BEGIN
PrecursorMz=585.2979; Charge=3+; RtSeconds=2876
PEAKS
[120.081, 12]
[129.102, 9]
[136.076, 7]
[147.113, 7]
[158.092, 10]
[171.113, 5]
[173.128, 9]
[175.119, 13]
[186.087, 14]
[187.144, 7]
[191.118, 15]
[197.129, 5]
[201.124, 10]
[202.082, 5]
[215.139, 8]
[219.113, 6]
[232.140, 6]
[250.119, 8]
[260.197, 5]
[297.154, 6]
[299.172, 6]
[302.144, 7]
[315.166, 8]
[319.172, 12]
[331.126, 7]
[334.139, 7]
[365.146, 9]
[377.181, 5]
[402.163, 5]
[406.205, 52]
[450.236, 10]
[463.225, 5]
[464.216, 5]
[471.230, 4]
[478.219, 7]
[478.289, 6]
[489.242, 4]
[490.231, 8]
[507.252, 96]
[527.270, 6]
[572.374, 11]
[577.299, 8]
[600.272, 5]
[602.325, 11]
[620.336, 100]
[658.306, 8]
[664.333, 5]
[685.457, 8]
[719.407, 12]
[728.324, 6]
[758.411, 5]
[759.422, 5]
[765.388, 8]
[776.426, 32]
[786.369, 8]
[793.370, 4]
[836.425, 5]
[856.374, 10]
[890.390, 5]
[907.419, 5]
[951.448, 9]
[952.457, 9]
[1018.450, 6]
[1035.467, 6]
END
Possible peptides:
1) LSNYVTDNAGVLTSSGR | secure
Modifications: none | Error: +4.3 ppm | Share of listed intensity explained: 72% | Cleavages seen: 13 of 16 | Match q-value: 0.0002 | Source protein: UPF0603 protein Rv2345 (Rv2345, P9WFJ5) | Position in protein: 32-48 | Order taken from the database: L1-S2, Y4-V5, T6-D7
Interpreted peaks: 620.336 y6; 507.252 y5; 406.205 y4; 776.426 y8; 186.087 internal NA; 175.119 y1; 719.407 y7; 319.172 y3; 602.325 y6-H2O; 201.124 b2; 158.092 y1-NH3; 365.146 internal SNY; 173.128 a2; 315.166 b3; 490.231 y5-NH3; 577.299 b5; 765.388 a7; 215.139 internal LT; 331.126 internal TDN; 136.076 imm. Y; 302.144 y3-NH3; 187.144 internal LT-CO; 1035.467 b10; 297.154 b3-H2O; 232.140 y2; 1018.450 b10-NH3; 202.082 internal SN; 464.216 internal SNYV; 907.419 b8; 402.163 internal TDNA; 197.129 internal LT-H2O; 758.411 y8-H2O; 377.181 internal NYV; 890.390 b8-NH3; 489.242 y5-H2O; 793.370 b7

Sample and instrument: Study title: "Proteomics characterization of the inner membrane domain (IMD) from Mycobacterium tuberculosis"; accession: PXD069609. Material from Mycobacterium tuberculosis TBR27 was analysed. Membrane fractions pelleted, SDS-PAGE short run, in-gel trypsin digestion; nanoLC on C18 column, 150 min gradient, Q Exactive DDA, HCD. Recorded for this sample: material: inner membrane domain fraction; medium: Middlebrook 7H9 with OADC. Digestion was done with trypsin. Tandem mass spectra were obtained on Q Exactive.